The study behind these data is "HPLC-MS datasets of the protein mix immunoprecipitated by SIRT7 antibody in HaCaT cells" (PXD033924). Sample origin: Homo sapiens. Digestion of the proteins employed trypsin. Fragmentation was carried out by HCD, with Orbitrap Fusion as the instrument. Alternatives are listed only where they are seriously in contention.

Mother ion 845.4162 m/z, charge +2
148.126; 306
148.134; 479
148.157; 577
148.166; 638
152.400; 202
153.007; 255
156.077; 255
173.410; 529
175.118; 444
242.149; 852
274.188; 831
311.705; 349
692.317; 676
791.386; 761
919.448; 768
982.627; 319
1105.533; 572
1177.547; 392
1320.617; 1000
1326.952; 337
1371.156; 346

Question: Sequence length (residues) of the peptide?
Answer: Its length is 16 residues.

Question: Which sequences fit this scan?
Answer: GALQGSAWQVSSEDVR
Match probability: 0.99

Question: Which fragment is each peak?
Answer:
175.118 y1
242.149 b3
274.188 y2
692.317 y6
791.386 y7
919.448 y8
1105.533 y9
1320.617 y12

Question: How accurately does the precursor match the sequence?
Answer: From the calculated m/z, 845.4132, an error of +3.6 ppm follows.

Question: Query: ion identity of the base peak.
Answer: It is y12 at m/z 1320.617: the last 12 residues (GSAWQVSSEDVR), charge 1+.

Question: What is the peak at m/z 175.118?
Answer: m/z 175.118 is assigned as y1, that is, the last residue (R), charge 1+.